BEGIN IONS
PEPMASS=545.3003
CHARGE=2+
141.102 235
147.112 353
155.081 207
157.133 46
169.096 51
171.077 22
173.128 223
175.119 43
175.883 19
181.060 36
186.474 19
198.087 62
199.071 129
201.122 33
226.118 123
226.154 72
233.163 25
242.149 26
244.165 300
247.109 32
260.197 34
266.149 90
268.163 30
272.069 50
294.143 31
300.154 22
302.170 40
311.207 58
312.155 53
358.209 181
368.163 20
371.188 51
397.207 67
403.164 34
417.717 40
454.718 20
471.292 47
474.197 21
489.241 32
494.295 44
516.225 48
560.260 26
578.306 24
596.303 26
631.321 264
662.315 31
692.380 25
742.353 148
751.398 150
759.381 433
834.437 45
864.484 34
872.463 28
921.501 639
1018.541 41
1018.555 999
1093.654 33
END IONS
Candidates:
#1 APGLEQYAIK, probability 99%
Elemental formula: C50H80N12O15
Theoretical neutral mass: 1088.5866 Da
Precursor error: -0.5 ppm
Matched intensity: 50%
Source protein: T-complex protein 1 subunit theta (cct-8, Q9N358)
Matched peaks:
1018.555  y9
921.501  y8
147.112  y1
141.102  a2
155.081  PG internal
751.398  y6
226.118  b3
397.207  PGLE internal
169.096  b2
494.295  y4
260.197  y2
864.484  y7
268.163  PGL internal
596.303  b6
300.154  GLE internal

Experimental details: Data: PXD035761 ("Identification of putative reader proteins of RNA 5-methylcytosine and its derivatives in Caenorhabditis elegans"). The sample material stems from Caenorhabditis elegans. Experimental condition: material: whole worm lysate, RNA bait pulldown; time: gravid adult; medium: NGM plates with E. coli HB101. The proteins were cleaved with trypsin. The measurements were made on Q Exactive. Charge deconvolution was applied to those fragments whose charge was readable.